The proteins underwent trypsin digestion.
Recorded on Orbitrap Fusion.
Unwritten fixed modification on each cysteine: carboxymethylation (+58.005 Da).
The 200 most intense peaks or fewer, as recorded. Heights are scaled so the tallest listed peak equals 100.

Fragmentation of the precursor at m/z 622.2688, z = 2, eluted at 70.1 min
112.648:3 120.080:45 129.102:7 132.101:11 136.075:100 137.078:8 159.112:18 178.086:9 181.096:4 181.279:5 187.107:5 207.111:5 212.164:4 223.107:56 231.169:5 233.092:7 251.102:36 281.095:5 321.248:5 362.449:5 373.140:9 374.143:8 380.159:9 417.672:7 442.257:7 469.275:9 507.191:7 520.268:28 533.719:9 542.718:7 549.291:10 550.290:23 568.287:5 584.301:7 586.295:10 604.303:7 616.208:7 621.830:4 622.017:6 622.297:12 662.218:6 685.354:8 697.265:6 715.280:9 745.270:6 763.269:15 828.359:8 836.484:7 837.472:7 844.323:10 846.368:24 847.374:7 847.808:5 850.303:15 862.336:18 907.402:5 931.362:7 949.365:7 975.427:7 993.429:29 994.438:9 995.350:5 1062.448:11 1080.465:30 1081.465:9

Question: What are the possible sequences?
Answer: YSFCTDHTVL (confident)

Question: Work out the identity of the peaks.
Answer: 120.080 [F immonium], 132.101 [y1], 136.075 [Y immonium], 137.078 [Y immonium iso1], 223.107 [a2], 231.169 [y2], 233.092 [b2-H2O], 251.102 [b2], 380.159 [b3-H2O], 469.275 [y4], 507.191 [b8²⁺], 584.301 [y5], 685.354 [y6], 828.359 [y7-H2O], 846.368 [y7], 847.374 [y7 iso1], 975.427 [y8-H2O], 993.429 [y8], 994.438 [y8 iso1], 995.350 [b8-H2O], 1062.448 [y9-H2O], 1080.465 [y9], 1081.465 [y9 iso1]

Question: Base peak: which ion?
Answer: Ion: Y immonium. m/z: 136.075. Corresponds to the immonium ion of tyrosine.

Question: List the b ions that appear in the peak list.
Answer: b2 and b8.

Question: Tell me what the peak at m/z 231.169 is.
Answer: m/z 231.169 corresponds to y2, i.e. the last 2 residues (VL), charge 1+.